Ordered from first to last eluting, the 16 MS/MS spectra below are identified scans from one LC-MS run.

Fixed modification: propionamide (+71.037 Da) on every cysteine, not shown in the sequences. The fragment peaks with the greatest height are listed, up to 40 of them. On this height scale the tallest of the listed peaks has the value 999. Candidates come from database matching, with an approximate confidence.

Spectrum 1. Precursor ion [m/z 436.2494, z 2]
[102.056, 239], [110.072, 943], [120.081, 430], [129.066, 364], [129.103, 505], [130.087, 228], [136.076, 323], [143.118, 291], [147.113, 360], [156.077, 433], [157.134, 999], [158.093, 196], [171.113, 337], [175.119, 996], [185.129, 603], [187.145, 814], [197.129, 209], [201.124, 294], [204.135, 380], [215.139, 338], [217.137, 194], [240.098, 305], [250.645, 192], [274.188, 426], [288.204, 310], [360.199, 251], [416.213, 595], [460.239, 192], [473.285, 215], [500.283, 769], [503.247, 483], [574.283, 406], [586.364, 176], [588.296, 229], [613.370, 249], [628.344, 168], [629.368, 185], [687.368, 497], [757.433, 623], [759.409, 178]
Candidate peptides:
1. ALLASPDGK - 0.99
Calculated mass: 870.4811 Da
Explained intensity: 32%
Measured neutral mass: 870.484 Da
Peaks accounted for:
157.13	a2+
185.13	b2+
416.21	y4+
129.10	y1-H2O+
687.37	y7+
503.25	y5+
574.28	y6+
204.14	y2+
147.11	y1+
130.09	y1-NH3+

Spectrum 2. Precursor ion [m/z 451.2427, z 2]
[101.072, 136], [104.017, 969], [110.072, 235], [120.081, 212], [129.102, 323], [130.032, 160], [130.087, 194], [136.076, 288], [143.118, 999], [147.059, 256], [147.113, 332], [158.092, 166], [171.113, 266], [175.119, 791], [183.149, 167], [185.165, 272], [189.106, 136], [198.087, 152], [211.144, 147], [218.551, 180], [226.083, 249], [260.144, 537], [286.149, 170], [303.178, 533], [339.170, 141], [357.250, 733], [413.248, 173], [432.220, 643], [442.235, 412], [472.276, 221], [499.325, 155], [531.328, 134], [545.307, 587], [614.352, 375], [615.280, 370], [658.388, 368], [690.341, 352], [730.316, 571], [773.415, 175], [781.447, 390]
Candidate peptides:
1. QDLLEQR - 0.99
Calculated mass: 900.4665 Da
Explained intensity: 32%
Measured neutral mass: 900.471 Da
Peaks accounted for:
175.12	y1+
432.22	y3+
545.31	y4+
303.18	y2+
442.24	precursor-H2O++
658.39	y5+
226.08	b2-H2O+
773.42	y6+
286.15	y2-NH3+
158.09	y1-NH3+
339.17	b3-H2O+
101.07	a1+

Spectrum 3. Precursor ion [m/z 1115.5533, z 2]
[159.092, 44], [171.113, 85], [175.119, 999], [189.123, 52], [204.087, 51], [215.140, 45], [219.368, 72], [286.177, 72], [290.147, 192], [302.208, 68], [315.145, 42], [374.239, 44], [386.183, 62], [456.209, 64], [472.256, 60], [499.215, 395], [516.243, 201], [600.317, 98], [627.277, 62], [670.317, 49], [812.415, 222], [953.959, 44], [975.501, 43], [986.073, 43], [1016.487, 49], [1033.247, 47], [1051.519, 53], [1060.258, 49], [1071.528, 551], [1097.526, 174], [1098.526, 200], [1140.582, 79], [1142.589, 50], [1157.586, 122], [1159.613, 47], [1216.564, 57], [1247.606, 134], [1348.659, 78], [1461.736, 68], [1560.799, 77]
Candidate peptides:
1. GGAQADGIVITPSHNPPEDGGIK - 0.90
Calculated mass: 2229.1026 Da
Explained intensity: 14%
Measured neutral mass: 2229.092 Da
Peaks accounted for:
812.42	y8+
1247.61	y12+
1348.66	y13+
1560.80	y15+
1461.74	y14+
670.32	b8+
374.24	y4+

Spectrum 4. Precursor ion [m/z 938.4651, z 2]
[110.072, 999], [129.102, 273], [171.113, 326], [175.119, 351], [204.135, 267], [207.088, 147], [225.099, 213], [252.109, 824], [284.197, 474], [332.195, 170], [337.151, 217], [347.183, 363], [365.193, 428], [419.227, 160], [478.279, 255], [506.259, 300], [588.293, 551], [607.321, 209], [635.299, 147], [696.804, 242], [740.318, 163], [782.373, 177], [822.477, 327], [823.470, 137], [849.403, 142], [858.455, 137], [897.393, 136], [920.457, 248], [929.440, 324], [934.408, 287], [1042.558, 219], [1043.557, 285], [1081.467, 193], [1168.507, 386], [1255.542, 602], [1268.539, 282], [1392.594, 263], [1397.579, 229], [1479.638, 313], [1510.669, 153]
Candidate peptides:
1. VALLSHSSFGSSDCPAAR - 0.90
Calculated mass: 1874.8945 Da
Explained intensity: 46%
Measured neutral mass: 1874.916 Da
Peaks accounted for:
110.07	imm(H)
1255.54	y12+
588.29	y5+
284.20	b3+
1168.51	y11+
175.12	y1+
171.11	b2+
1479.64	y14+
934.41	y9+
1392.59	y13+
696.80	y13++
225.10	int SH
1081.47	y10+
740.32	y14++
207.09	int SH-H2O

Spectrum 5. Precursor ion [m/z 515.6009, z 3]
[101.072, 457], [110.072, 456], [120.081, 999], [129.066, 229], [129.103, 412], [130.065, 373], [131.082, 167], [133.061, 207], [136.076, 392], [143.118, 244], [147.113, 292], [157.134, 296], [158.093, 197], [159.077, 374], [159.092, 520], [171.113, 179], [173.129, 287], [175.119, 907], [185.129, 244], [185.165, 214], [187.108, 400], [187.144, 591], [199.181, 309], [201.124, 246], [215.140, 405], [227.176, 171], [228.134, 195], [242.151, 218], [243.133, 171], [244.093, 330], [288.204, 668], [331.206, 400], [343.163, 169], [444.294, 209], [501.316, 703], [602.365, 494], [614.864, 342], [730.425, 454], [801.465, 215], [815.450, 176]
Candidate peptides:
1. GAVDQWSAGATGLGVR - 0.99
Calculated mass: 1543.7743 Da
Explained intensity: 36%
Measured neutral mass: 1543.781 Da
Peaks accounted for:
175.12	y1+
501.32	y5+
159.09	imm(W)
602.37	y6+
101.07	a2+
730.43	y8+
331.21	y3+
129.07	b2+
801.47	y9+
444.29	y4+
158.09	y1-NH3+
228.13	b3+
343.16	b4+

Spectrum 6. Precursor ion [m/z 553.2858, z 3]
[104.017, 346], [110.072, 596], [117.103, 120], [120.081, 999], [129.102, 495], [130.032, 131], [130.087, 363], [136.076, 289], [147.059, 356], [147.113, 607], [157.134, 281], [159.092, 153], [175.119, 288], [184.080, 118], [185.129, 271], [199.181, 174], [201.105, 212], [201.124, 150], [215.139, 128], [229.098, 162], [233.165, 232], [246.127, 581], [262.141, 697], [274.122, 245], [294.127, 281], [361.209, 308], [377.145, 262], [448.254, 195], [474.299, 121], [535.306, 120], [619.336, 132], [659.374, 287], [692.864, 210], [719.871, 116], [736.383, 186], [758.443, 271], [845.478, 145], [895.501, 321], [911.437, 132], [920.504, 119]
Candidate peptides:
1. VCFNDLHVNALVDK - 0.99
Calculated mass: 1656.8294 Da
Explained intensity: 64%
Measured neutral mass: 1656.836 Da
Peaks accounted for:
120.08	imm(F)
262.14	y2+
147.11	y1+
110.07	imm(H)
246.13	a2+
129.10	y1-H2O+
130.09	y1-NH3+
895.50	y8+
361.21	y3+
659.37	y6+
157.13	int AL-CO
185.13	int AL
758.44	y7+
377.15	int FND
274.12	b2+
692.86	y12++
448.25	y8++
619.34	y11++

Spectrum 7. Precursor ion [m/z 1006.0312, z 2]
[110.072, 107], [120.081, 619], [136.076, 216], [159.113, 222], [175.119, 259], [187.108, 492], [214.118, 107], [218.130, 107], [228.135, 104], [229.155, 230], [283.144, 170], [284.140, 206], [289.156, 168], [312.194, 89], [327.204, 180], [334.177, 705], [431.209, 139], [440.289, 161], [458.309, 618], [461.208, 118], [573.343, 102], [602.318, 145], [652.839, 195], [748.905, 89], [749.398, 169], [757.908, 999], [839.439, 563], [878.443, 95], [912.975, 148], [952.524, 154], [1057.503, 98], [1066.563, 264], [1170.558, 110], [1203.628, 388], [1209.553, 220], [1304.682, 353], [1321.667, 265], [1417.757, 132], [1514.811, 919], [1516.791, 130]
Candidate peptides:
1. SVFYPLTHNLHEDGILR - 0.90
Calculated mass: 2010.0323 Da
Explained intensity: 76%
Measured neutral mass: 2010.048 Da
Peaks accounted for:
757.91	y13++
1514.81	y13+
334.18	b3+
120.08	imm(F)
458.31	y4+
839.44	y7+
187.11	b2+
1203.63	y10+
1304.68	y11+
1066.56	y9+
175.12	y1+
159.11	a2+
136.08	imm(Y)
652.84	y11++
749.40	y13-NH3++
952.52	y8+
912.98	y15++
602.32	y10++
1417.76	y12+
110.07	imm(H)
228.14	int NL
573.34	y5+
312.19	int PLT
748.91	y13-H2O++

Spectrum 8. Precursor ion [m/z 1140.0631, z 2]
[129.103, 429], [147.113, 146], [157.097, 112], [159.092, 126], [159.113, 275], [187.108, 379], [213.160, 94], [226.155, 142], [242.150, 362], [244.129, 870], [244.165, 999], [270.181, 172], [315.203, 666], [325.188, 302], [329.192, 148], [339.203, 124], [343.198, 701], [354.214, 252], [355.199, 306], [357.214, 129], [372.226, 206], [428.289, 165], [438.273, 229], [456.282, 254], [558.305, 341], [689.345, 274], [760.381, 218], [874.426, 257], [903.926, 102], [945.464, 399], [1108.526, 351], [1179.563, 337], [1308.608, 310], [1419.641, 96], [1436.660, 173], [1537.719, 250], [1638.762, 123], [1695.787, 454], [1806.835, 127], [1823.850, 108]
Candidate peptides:
1. SVGVLQGTTQEAYANAMWQPK - 0.99
Calculated mass: 2278.1052 Da
Explained intensity: 95%
Measured neutral mass: 2278.112 Da
Peaks accounted for:
244.17	y2+
244.13	b3+
343.20	b4+
315.20	a4+
1695.79	y15+
129.10	y1-H2O+
945.46	y8+
187.11	b2+
242.15	int LQ
1108.53	y9+
558.31	y4+
1179.56	y10+
1308.61	y11+
355.20	y3-NH3+
325.19	b4-H2O+
159.11	a2+
689.35	y5+
874.43	y7+
456.28	b5+
354.21	y3-H2O+
1537.72	y13+
438.27	b5-H2O+
760.38	y6+
372.23	y3+
1436.66	y12+
270.18	int GVL
428.29	a5+
147.11	y1+
226.16	y2-H2O+
159.09	imm(W)
1638.76	y14+
157.10	int VG
1823.85	y16+
1419.64	y12-NH3+
213.16	int VL

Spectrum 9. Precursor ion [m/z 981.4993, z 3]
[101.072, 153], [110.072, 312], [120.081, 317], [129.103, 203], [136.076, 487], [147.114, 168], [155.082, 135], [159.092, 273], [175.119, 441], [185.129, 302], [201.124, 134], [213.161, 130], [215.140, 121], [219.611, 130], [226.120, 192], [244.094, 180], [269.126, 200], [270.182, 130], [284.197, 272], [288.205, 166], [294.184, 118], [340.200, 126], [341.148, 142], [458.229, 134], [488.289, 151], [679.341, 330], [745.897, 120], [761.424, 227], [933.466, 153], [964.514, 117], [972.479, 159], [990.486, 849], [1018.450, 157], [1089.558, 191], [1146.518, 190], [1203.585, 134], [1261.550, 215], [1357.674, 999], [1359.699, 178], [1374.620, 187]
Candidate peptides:
1. IAVVFANGAIMDGPQTPGNVGGDTTAAELR - 0.90
Calculated mass: 2941.4604 Da
Explained intensity: 59%
Measured neutral mass: 2941.476 Da
Peaks accounted for:
1357.67	y14+
990.49	y10+
175.12	y1+
679.34	y14++
120.08	imm(F)
185.13	b2+
284.20	b3+
761.42	y7+
269.13	int PGN
226.12	int PQ
1089.56	y11+
288.21	y2+
972.48	y10-H2O+
933.47	y9+
101.07	imm(Q)
488.29	y4+
155.08	int GP
458.23	y9-H2O++
270.18	int AVV

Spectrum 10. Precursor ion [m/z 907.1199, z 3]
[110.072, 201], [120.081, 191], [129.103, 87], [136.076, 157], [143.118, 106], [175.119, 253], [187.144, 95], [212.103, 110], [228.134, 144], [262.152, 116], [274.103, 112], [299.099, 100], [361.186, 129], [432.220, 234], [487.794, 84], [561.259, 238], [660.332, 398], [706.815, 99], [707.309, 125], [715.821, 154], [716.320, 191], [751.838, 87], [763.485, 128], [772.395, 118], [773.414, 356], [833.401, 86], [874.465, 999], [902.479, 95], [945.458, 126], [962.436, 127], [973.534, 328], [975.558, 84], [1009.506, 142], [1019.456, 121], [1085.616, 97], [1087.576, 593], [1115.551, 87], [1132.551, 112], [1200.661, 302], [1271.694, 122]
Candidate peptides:
1. QLHSYGFEGLDNSALNVTLVEAGER - 0.99
Calculated mass: 2718.3249 Da
Explained intensity: 74%
Measured neutral mass: 2718.338 Da
Peaks accounted for:
874.47	y8+
1087.58	y10+
660.33	y6+
773.41	y7+
973.53	y9+
1200.66	y11+
175.12	y1+
561.26	y5+
432.22	y4+
110.07	imm(H)
120.08	imm(F)
716.32	b13-NH3++
136.08	imm(Y)
715.82	b13-H2O++
228.13	int LN
361.19	y3+
962.44	b8+
1271.69	y12+
1019.46	b9+
1132.55	b10+
751.84	b14-NH3++
833.40	b7+

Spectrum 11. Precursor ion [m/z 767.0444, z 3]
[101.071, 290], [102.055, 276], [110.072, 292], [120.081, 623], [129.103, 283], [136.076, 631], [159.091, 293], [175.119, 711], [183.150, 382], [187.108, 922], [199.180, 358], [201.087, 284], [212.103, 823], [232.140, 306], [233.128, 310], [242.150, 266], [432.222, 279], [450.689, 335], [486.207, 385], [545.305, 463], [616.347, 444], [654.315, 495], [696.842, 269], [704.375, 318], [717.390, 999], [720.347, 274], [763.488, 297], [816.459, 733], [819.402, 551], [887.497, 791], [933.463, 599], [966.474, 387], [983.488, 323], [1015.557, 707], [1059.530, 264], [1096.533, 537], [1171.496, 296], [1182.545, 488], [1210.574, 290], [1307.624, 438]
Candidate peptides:
1. QEQQEQEAAEIQAVTAIAEGR - 0.99
Calculated mass: 2298.1088 Da
Explained intensity: 35%
Measured neutral mass: 2298.111 Da
Peaks accounted for:
717.39	y7+
887.50	y9+
816.46	y8+
175.12	y1+
1015.56	y10+
545.31	y5+
616.35	y6+
232.14	y2+
1171.50	b10+
101.07	a1+
432.22	y4+
102.06	imm(E)

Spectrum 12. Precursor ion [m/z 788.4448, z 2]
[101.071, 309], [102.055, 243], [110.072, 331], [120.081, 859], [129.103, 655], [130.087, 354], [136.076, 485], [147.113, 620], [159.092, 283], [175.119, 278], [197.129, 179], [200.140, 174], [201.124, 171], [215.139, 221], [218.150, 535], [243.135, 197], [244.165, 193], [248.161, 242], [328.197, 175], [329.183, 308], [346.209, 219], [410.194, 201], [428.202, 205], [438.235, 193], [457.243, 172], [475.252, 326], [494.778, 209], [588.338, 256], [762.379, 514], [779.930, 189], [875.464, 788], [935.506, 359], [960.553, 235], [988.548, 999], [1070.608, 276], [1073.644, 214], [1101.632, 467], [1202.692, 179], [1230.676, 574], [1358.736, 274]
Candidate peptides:
1. TRDFLEIIIEQAK - 0.99
Calculated mass: 1574.8668 Da
Explained intensity: 76%
Measured neutral mass: 1574.875 Da
Peaks accounted for:
988.55	b8+
120.08	imm(F)
875.46	b7+
129.10	y1-H2O+
147.11	y1+
1230.68	b10+
218.15	y2+
762.38	b6+
1101.63	b9+
130.09	y1-NH3+
475.25	y4+
101.07	imm(Q)
329.18	y3-NH3+
1358.74	b11+
588.34	y5+
102.06	imm(E)
960.55	a8+
215.14	int LE-CO
346.21	y3+
1073.64	a9+
494.78	b8++
243.14	int LE
438.24	b7++
779.93	precursor-NH3++
328.20	y3-H2O+
200.14	y2-H2O+
457.24	y4-H2O+
201.12	y2-NH3+

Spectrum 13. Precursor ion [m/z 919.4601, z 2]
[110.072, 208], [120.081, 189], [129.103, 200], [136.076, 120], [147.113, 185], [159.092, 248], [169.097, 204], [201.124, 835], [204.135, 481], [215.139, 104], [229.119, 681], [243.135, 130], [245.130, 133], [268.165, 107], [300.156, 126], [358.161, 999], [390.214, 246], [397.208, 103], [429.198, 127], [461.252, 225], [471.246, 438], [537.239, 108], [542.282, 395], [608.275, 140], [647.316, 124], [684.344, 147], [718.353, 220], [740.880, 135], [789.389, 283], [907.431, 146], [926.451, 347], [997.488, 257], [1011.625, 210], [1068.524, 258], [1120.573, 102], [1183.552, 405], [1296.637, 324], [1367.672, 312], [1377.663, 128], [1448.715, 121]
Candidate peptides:
1. DIELALDAAHAAADAWGK - 0.99
Calculated mass: 1836.9006 Da
Explained intensity: 85%
Measured neutral mass: 1836.906 Da
Peaks accounted for:
358.16	b3+
201.12	a2+
229.12	b2+
204.14	y2+
471.25	b4+
1183.55	y12+
542.28	b5+
926.45	y9+
1296.64	y13+
1367.67	y14+
789.39	y8+
1068.52	y11+
997.49	y10+
159.09	imm(W)
390.21	y3+
461.25	y4+
718.35	y7+
110.07	imm(H)
129.10	y1-H2O+
147.11	y1+
684.34	y14++
740.88	y15++
243.14	int IE
1377.66	b14+
300.16	int ALD
647.32	y6+
1448.72	b15+
215.14	int IE-CO
1120.57	b11+

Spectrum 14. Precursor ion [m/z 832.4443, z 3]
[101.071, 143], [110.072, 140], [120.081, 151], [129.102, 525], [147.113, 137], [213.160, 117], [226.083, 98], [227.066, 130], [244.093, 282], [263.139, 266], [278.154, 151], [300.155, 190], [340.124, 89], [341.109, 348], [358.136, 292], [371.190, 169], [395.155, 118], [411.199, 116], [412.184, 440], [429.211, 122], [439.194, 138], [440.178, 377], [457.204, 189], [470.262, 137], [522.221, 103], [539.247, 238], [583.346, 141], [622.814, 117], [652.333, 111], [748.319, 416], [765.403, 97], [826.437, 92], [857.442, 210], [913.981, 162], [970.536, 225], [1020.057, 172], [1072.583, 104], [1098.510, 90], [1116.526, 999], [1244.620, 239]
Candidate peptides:
1. QDNVVLIALDAVKPGTLPEDEMK - 0.99
Calculated mass: 2494.2989 Da
Explained intensity: 77%
Measured neutral mass: 2494.311 Da
Peaks accounted for:
1116.53	y10+
129.10	y1-H2O+
748.32	y6+
440.18	b4-NH3+
341.11	b3-NH3+
358.14	b3+
244.09	b2+
1244.62	y11+
539.25	b5-NH3+
857.44	y16++
300.16	int ALD
457.20	b4+
1020.06	y19++
371.19	int ALDA
913.98	y17++
278.15	y2+
101.07	a1+
439.19	b4-H2O+
147.11	y1+
227.07	b2-NH3+
429.21	a4+
622.81	y11++
213.16	int VL
652.33	b6-NH3+
522.22	y4+
226.08	b2-H2O+
826.44	precursor-H2O+++
1098.51	y10-H2O+
340.12	b3-H2O+

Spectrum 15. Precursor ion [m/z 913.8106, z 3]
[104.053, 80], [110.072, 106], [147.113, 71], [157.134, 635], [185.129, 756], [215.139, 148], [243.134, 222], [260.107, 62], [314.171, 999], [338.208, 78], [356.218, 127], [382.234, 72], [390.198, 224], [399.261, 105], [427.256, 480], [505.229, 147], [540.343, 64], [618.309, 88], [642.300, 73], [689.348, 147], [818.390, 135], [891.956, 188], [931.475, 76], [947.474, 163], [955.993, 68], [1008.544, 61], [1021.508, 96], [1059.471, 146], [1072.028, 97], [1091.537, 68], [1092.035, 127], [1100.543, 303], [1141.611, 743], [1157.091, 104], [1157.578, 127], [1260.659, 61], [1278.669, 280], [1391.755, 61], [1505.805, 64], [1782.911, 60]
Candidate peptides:
1. AIELLGTMQGGYNIHPLIEALDNEK - 0.99
Calculated mass: 2738.3949 Da
Explained intensity: 94%
Measured neutral mass: 2738.410 Da
Peaks accounted for:
314.17	b3+
185.13	b2+
1141.61	y10+
157.13	a2+
427.26	b4+
1100.54	y20++
1278.67	y11+
390.20	y3+
243.13	int IE
891.96	y16++
947.47	y17-NH3++
215.14	int IE-CO
689.35	y6+
505.23	y4+
818.39	y7+
356.22	int IEL
1092.04	y20-NH3++
110.07	imm(H)
399.26	a4+
1157.09	y21++
1072.03	y19++
1021.51	y18++
618.31	y5+
104.05	imm(M)
338.21	int IEL-H2O
931.48	y8+
147.11	y1+
955.99	y17++
1091.54	y20-H2O++
540.34	b5+
1505.81	y13+
260.11	int MQ
1391.76	y12+
1260.66	y11-H2O+
1782.91	y16+

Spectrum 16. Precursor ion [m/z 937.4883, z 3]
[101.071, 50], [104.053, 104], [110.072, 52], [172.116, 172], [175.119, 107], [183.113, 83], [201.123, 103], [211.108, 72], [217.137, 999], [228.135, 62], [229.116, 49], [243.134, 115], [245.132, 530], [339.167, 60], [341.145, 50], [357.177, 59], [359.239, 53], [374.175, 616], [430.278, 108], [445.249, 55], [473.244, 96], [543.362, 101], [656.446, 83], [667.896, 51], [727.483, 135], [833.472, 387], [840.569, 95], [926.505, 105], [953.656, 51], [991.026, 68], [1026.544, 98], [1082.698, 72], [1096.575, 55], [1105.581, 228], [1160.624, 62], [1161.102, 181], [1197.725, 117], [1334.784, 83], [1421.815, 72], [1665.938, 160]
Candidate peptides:
1. MIEVQGTAEGEPFSHDELLALLALAR - 0.99
Calculated mass: 2809.4320 Da
Explained intensity: 90%
Measured neutral mass: 2809.443 Da
Peaks accounted for:
217.14	a2+
374.18	b3+
245.13	b2+
833.47	y15++
1105.58	y21++
1161.10	y22-NH3++
1665.94	y15+
727.48	y7+
1197.73	y11+
243.13	int IE
430.28	y4+
175.12	y1+
926.51	y17++
104.05	imm(M)
543.36	y5+
1026.54	y19++
473.24	b4+
840.57	y8+
1334.78	y12+
656.45	y6+
1082.70	y10+
1421.82	y13+
991.03	y18++
228.14	int VQ
339.17	int EVQ-H2O
357.18	int EVQ
445.25	a4+
1096.58	y21-H2O++
359.24	y3+
110.07	imm(H)
953.66	y9+
667.90	y12++
101.07	imm(Q)

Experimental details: Digestion was done with trypsin. The measurements were made on Q Exactive.